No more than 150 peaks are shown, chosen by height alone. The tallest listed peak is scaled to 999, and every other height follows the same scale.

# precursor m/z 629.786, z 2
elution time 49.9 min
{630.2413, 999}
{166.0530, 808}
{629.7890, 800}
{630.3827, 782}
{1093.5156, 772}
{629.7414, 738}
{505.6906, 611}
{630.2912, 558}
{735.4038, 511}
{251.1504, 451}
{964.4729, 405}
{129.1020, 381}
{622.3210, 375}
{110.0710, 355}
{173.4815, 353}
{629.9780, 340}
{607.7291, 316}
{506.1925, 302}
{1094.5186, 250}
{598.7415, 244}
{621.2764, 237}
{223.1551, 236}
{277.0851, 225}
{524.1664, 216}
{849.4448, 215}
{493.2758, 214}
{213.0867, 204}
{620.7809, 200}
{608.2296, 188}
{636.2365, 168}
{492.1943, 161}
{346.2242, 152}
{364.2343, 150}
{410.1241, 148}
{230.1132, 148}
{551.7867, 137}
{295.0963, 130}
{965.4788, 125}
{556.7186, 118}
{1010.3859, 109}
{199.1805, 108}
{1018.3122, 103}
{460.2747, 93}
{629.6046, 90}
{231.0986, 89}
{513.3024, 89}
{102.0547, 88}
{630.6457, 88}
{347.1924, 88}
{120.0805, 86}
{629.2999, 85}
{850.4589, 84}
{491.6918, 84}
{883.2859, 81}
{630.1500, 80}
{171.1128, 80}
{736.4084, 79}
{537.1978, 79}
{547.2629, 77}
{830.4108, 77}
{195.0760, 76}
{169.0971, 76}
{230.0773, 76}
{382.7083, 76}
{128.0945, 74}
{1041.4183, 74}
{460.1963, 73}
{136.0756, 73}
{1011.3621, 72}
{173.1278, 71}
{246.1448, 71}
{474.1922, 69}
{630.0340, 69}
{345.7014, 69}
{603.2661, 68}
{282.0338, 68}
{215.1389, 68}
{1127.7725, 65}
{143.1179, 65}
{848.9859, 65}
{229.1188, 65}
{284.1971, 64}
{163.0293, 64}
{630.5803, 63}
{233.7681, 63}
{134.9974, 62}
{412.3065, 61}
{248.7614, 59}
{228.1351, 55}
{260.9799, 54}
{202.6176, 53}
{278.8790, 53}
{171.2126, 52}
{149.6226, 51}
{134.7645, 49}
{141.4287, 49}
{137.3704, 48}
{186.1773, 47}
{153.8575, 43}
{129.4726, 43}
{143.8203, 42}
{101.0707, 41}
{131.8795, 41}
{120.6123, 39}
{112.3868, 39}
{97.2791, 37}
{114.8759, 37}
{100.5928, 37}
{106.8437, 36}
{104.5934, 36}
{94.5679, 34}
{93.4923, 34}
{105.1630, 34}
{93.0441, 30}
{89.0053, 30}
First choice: HLIEEINDEM[Oxidation] (0.99)
Elemental formula: C52H83N13O21S
Protein: Protein mono-ADP-ribosyltransferase PARP14 (PARP14, Q460N5)
Residues: 339-348
Marked peaks: 166.0530 [y1]; 295.0963 [y2]; 410.1241 [y3]; 524.1664 [y4]; 251.1504 [b2]; 364.2343 [b3]; 493.2758 [b4]; 622.3210 [b5]; 735.4038 [b6]; 849.4448 [b7]; 964.4729 [b8]; 1093.5156 [b9]; 547.2629 [b9²⁺]; 231.0986 [y2-CH4SO]; 277.0851 [y2-H2O]; 346.2242 [b3-H2O]; 223.1551 [a2]; 620.7809 [precursor-H2O²⁺]; 621.2764 [precursor-NH3²⁺]; 629.7890 [precursor²⁺]; 228.1351 [IN internal]; 230.0773 [ND internal]; 102.0547 [immonium E]; 110.0710 [immonium H]; 736.4084 [b6 M+1]; 965.4788 [b8 M+1]; 1094.5186 [b9 M+1]

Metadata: Source organism: Homo sapiens. Experimental condition: run type: fraction series; strain: SK-N-MC expressing HLA-A*02:01; material: cells; health: Ewing sarcoma; treatment: interferon gamma; dose: 100 IU/mL; time: 24 h; extract: HLA class I peptides (bb7.2 immunoprecipitation); fraction: 4. Protease treatment was omitted before the peptides were measured. Fragmentation by HCD; spectra measured on Orbitrap Fusion.